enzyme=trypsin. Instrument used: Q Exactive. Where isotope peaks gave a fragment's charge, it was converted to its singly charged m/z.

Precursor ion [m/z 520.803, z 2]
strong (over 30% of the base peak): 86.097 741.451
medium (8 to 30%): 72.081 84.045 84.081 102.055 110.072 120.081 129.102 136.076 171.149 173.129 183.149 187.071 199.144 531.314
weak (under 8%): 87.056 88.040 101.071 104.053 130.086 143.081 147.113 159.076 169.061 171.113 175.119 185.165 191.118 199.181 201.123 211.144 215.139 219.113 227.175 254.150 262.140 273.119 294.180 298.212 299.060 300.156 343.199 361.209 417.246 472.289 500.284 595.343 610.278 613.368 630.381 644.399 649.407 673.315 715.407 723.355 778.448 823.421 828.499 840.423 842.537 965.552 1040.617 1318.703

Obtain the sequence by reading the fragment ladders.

The precursor, m/z 520.803 with charge state 2+, has neutral mass 1039.591 Da.

In the y series, reading runs from the C-terminus and begins at water plus a proton (19.018):
y1 147.113: +128.095 = K
y2 262.140: +115.027 = D
y3 361.209: +99.069 = V
y5 531.314: +170.105 = a gap, perhaps A + V, or G + L/I
y6 644.399: +113.085 = L/I
y7 741.451: +97.052 = P
MH+ minus the last y ion: 299.15 = a gap, perhaps L/I + W

Here is the b series, read from the N-terminus and starting from a proton (1.007):
b? 187.071: +186.064 = a gap, perhaps W, or A + D, or E + G
b? 300.156: +113.085 = L/I

Together the steps give <186.064>LPL<170.105>VDK, with each open stretch written as its mass. L stands for leucine or isoleucine, which have the same mass.

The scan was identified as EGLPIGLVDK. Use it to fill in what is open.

The gap of 186.064 is EG, calculated 186.064.
The gap of 170.105 is GL, calculated 170.106.
The peptide's calculated mass is 1039.591 Da.

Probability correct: 0.99
Interpreted peaks: 72.081 = immonium V; 84.045 = immonium E-H2O; 84.081 = immonium K-NH3; 86.097 = immonium L/I; 88.040 = immonium D; 102.055 = a1+; 129.102 = y1-H2O+; 130.086 = y1-NH3+; 147.113 = y1+; 159.076 = a2+; 169.061 = b2-H2O+; 171.113 = internal GL; 183.149 = internal LP-CO; 187.071 = b2+; 211.144 = internal LP; 262.140 = y2+; 300.156 = b3+; 343.199 = y3-H2O+; 361.209 = y3+; 531.314 = y5+; 595.343 = internal PIGLVD; 644.399 = y6+; 741.451 = y7+